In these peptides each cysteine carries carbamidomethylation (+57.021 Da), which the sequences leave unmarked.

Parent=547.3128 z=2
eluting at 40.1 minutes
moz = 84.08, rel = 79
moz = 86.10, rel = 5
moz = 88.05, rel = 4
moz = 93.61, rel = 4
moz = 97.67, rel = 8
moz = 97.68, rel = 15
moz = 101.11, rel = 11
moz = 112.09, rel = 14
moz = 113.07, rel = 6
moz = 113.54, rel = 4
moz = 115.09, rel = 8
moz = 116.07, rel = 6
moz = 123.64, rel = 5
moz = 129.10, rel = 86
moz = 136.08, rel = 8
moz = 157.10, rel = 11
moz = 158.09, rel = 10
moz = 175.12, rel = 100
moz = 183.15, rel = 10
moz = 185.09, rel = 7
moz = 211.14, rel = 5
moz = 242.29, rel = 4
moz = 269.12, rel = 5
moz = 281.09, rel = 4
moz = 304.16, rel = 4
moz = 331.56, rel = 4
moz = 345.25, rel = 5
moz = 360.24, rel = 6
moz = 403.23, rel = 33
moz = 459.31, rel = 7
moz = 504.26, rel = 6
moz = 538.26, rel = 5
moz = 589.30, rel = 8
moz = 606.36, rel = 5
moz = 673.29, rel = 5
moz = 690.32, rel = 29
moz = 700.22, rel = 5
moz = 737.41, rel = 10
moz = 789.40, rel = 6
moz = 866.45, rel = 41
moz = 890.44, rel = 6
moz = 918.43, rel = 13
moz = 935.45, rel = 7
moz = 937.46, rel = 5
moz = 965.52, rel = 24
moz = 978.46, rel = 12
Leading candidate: KVEMFVGKR
Confidence in the match: 99%
Other candidates: n/a
Modifications: none
Calculated mass: 1092.6114 Da
Bonds covered: 7 of 8
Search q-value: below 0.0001
Source protein: Treble clef zinc finger domain-containing protein (LtaPh_3431800, A0A640KTN6)
Species: Leishmania tarentolae
Identified fragments: Imm-K-NH3 at 84.08, a1 at 101.11, Imm-R-NH3 at 112.09, y1-NH3 at 158.09, y1 at 175.12, b2-NH3 at 211.14, y3 at 360.24, y4 at 459.31, y5 at 606.36, y6 at 737.41, y7 at 866.45, y8 at 965.52

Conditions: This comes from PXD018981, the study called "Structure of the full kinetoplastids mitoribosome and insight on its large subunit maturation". The study's record names Leishmania tarentolae and Trypanosoma cruzi cruzi. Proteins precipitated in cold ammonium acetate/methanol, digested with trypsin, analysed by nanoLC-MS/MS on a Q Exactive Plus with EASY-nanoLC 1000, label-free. Protein cleavage by trypsin. Fragmentation: HCD.